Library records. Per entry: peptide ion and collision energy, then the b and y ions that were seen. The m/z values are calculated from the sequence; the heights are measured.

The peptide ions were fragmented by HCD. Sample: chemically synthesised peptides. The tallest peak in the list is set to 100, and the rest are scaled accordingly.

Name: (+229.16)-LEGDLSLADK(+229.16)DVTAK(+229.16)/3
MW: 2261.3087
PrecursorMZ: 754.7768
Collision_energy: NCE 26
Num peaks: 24
343.2543 11 b(1)
376.2757 14 y(1)
447.3128 6 y(2)
472.2969 11 b(2)
548.3605 12 y(3)
560.3605 100 y(6)++
617.8740 7 y(7)++
644.3453 27 b(4)
647.4290 22 y(4)
653.3926 8 y(8)++
709.9346 4 y(9)++
750.9373 10 b(10)++
762.4559 4 y(5)
808.4508 57 b(11)++
809.9926 44 y(11)++
844.4614 4 b(6)
857.9850 14 b(12)++
896.0168 18 y(13)++
908.5089 8 b(13)++
944.0274 8 b(14)++
957.5454 5 b(7)
960.5381 20 y(14)++
1028.5825 3 b(8)
1143.6095 30 b(9)

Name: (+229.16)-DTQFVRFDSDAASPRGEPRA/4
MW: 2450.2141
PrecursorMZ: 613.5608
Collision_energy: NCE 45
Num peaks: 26
229.1295 13 y(6)+++
246.1561 2 y(2)
343.2088 100 y(3)
345.1971 29 b(1)
391.7170 3 y(7)++
435.2330 2 y(8)++
446.2448 19 b(2)
470.7516 19 y(9)++
472.2514 2 y(4)
488.7743 10 b(6)++
506.2701 16 y(10)++
529.2729 17 y(5)
563.7836 2 y(11)++
574.3034 57 b(3)
607.2996 6 y(12)++
619.8220 20 b(8)++
663.3380 7 b(9)++
669.3328 19 y(18)+++
685.3740 13 y(6)
703.6782 2 b(17)+++
720.8515 58 b(10)++
736.0291 2 b(18)+++
756.3701 12 b(11)++
791.8886 5 b(12)++
820.4402 8 b(5)
835.4046 3 b(13)++

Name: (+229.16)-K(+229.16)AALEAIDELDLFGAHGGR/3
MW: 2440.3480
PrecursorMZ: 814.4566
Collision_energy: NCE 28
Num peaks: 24
175.1190 7 y(1)
289.1619 14 y(3)
365.2548 14 b(3)++
407.7196 14 y(8)++
421.7968 14 b(4)++
426.2208 21 y(4)
486.3181 43 b(5)++
497.2579 14 y(5)
521.8367 71 b(6)++
554.2794 36 y(6)
578.3787 50 b(7)++
635.8922 79 b(8)++
700.4135 100 b(9)++
701.3478 43 y(7)
756.9555 43 b(10)++
871.0110 43 b(12)++
929.4588 50 y(9)
944.5452 14 b(13)++
973.0560 14 b(14)++
1008.5745 21 b(15)++
1042.5428 21 y(10)
1171.5854 21 y(11)
1286.6124 29 y(12)
1399.6964 14 y(13)

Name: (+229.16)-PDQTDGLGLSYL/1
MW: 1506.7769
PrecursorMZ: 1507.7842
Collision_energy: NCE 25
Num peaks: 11
442.2499 48 b(2)
570.3085 9 b(3)
671.3562 12 b(4)
786.3831 100 b(5)
843.4046 10 b(6)
956.4886 37 b(7)
1013.5101 17 b(8)
1066.5415 3 y(10)
1126.5941 43 b(9)
1213.6262 22 b(10)
1376.6896 22 b(11)

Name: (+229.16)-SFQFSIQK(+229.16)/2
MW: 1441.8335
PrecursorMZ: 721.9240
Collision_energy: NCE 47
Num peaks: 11
317.2022 100 b(1)
376.2757 46 y(1)
464.2707 52 b(2)
504.3343 27 y(2)
592.3292 65 b(3)
617.4184 7 y(3)
704.4504 10 y(4)
739.3976 25 b(4)
826.4297 19 b(5)
851.5188 4 y(5)
939.5137 2 b(6)

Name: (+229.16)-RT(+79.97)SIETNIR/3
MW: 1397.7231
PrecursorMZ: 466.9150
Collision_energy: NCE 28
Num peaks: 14
175.1190 31 y(1)
193.6393 10 b(1)++
284.1463 100 b(2)++
288.2030 4 y(2)
327.6623 8 b(3)++
384.2043 13 b(4)++
402.2459 8 y(3)
448.7256 19 b(5)++
503.2936 31 y(4)
556.2709 15 b(7)++
612.8130 6 b(8)++
632.3362 48 y(5)
745.4203 14 y(6)
832.4523 38 y(7)

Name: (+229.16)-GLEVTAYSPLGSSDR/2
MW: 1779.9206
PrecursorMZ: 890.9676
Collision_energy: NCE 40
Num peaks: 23
175.1190 88 y(1)
287.1917 56 b(1)
290.1459 7 y(2)
377.1779 7 y(3)
400.2757 38 b(2)
464.2100 6 y(4)
521.2314 13 y(5)
529.3184 100 b(3)
628.3867 37 b(4)
634.3155 3 y(6)
729.4344 39 b(5)
731.3682 21 y(7)
800.4716 38 b(6)
818.4003 11 y(8)
963.5349 15 b(7)
981.4636 9 y(9)
1050.5669 11 b(8)
1052.5007 11 y(10)
1153.5483 13 y(11)
1252.6168 11 y(12)
1381.6594 5 y(13)
1494.7434 2 y(14)
1606.8162 4 b(14)

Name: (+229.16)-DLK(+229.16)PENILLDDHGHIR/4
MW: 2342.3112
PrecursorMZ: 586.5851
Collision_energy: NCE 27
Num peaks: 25
175.1190 20 y(1)
310.1748 67 y(5)++
367.6883 60 y(6)++
408.2732 27 b(3)++
425.2017 13 y(7)++
425.2619 7 y(3)
481.7438 13 y(8)++
482.2834 33 y(4)
521.3209 13 b(5)++
538.2858 7 y(9)++
578.3423 80 b(6)++
619.3423 20 y(5)
621.3523 20 b(12)+++
634.8843 100 b(7)++
640.3595 13 b(13)+++
667.0477 7 y(15)+++
686.0458 13 b(14)+++
691.4264 60 b(8)++
723.7405 13 b(15)+++
734.3693 13 y(6)
747.9684 7 b(9)++
805.4819 53 b(10)++
849.3962 33 y(7)
862.9954 60 b(11)++
962.4802 27 y(8)

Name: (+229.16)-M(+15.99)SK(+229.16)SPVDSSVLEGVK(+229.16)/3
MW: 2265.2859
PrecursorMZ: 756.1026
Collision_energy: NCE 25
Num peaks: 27
376.2757 47 y(1)
377.2056 4 b(1)
387.7498 2 y(5)++
411.2514 3 b(3)++
454.7674 9 b(4)++
475.3441 10 y(2)
532.3656 57 y(3)
552.8280 19 b(6)++
610.3415 100 b(7)++
653.8575 12 b(8)++
661.4082 46 y(4)
697.3735 28 b(9)++
723.4061 3 y(12)++
746.9077 60 b(10)++
774.4922 49 y(5)
803.4498 45 b(11)++
867.9711 37 b(12)++
873.5607 9 y(6)
896.4818 12 b(13)++
902.0350 4 y(13)++
945.5510 9 y(14)++
946.0160 21 b(14)++
960.5927 6 y(7)
1047.6248 50 y(8)
1162.6517 8 y(9)
1219.6757 2 b(7)
1358.7728 5 y(11)

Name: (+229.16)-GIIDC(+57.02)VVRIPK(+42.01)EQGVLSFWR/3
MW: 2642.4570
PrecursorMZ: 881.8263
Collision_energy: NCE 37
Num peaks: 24
175.1190 52 y(1)
287.1917 20 b(1)
361.1983 16 y(2)
400.2757 25 b(2)
513.3598 13 b(3)
571.8313 46 b(8)++
628.3867 94 b(4)
694.8697 15 y(11)++
761.9525 17 b(11)++
788.4174 27 b(5)
826.4738 17 b(12)++
887.4858 32 b(6)
890.5031 19 b(13)++
919.0138 49 b(14)++
968.5480 34 b(15)++
986.5542 18 b(7)
992.5312 28 y(8)
1008.5460 100 y(16)++
1025.0901 16 b(16)++
1066.0594 15 y(17)++
1068.6061 16 b(17)++
1142.6553 16 b(8)
1235.1799 21 b(19)++
1388.7321 51 y(11)

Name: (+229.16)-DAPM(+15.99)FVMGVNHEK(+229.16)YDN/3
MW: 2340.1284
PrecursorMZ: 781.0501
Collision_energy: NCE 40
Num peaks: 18
133.0608 5 y(1)
345.1971 51 b(1)
416.2343 100 b(2)
513.2870 13 b(3)
517.7589 11 y(6)++
574.7803 4 y(7)++
652.8253 3 y(9)++
660.3224 61 b(4)
768.4089 30 y(4)
807.3909 34 b(5)
897.4515 17 y(5)
906.4592 8 b(6)
1034.5105 9 y(6)
1037.4998 3 b(7)
1094.5212 5 b(8)
1148.5533 8 y(7)
1304.6432 3 y(9)
1435.6837 3 y(10)

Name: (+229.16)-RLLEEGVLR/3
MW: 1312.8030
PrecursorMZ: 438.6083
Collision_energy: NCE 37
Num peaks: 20
175.1190 100 y(1)
193.6393 15 b(1)++
288.2030 20 y(2)
306.7234 4 b(3)++
371.2447 12 b(4)++
386.2713 4 b(1)
387.2714 9 y(3)
435.7660 23 b(5)++
444.2929 73 y(4)
464.2767 78 b(6)++
464.7767 27 y(8)++
513.8109 31 b(7)++
570.3529 13 b(8)++
573.3355 48 y(5)
702.3781 35 y(6)
815.4622 17 y(7)
870.5247 7 b(5)
927.5461 41 b(6)
928.5462 29 y(8)
1026.6145 7 b(7)

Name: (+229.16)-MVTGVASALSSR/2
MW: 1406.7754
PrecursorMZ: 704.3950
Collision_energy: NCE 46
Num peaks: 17
175.1190 78 y(1)
262.1510 15 y(2)
349.1830 14 y(3)
361.2107 100 b(1)
460.2791 37 b(2)
462.2671 9 y(4)
533.3042 11 y(5)
561.3268 26 b(3)
618.3483 90 b(4)
691.3734 13 y(7)
717.4167 49 b(5)
788.4538 31 b(6)
847.4632 17 y(9)
875.4858 27 b(7)
946.5229 6 b(8)
948.5109 18 y(10)
1047.5793 15 y(11)